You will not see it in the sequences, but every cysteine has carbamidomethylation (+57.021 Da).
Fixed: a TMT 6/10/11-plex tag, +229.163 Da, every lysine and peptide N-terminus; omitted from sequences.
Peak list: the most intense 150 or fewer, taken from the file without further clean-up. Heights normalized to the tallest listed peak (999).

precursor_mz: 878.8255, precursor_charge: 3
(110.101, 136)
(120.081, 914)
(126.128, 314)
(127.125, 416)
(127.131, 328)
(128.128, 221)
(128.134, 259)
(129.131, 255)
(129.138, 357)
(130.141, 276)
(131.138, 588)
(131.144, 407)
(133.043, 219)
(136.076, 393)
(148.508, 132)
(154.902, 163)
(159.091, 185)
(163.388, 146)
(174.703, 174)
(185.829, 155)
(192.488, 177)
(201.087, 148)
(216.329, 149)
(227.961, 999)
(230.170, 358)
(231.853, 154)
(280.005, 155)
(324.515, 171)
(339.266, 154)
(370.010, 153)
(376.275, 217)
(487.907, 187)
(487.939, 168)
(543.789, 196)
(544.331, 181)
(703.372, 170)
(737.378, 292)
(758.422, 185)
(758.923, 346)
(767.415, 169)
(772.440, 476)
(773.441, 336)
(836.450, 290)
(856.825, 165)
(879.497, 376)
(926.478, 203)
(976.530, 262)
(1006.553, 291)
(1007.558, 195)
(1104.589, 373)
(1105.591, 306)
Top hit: GTGVLDFGQLINALGLVCSNK (very likely)
Calculated mass: 2633.4617 Da; Error: -2.6 ppm; Intensity explained: 58%; Protein: GH16847p (Tbc1d8-9, Q9VP46); Protein's organism: Drosophila melanogaster; Stretches of unproven order: G1-V4, L5-D6, F7-G8, L10-L14, G15-L16, C18-N20
Marked peaks:
Imm-F 120.081
reporter ion 126.128
reporter ion 127.125
reporter ion 127.131
reporter ion 128.128
reporter ion 128.134
reporter ion 129.131
reporter ion 129.138
reporter ion 130.141
reporter ion 131.138
reporter ion 131.144
Imm-C(cam) 133.043
cleaved tag 230.170
y1 376.275
b4 544.331
y4 737.378
b6 772.440
b6 iso1 773.441
y5 836.450
b8 976.530
y7 1006.553
y7 iso1 1007.558
b9 1104.589
b9 iso1 1105.591

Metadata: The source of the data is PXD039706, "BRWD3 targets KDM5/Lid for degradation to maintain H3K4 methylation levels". Sampled organism(s): Drosophila melanogaster. The sample: material: embryos; time: 18-24 h after egg laying; extract: anti-HA immunoprecipitation; mixed conditions: BRWD3-HA IP and Oregon-R control IP, 3 replicates each. Proteins were subjected to digestion with trypsin. The fragmentation method was HCD, and the measurements were made on Orbitrap Fusion.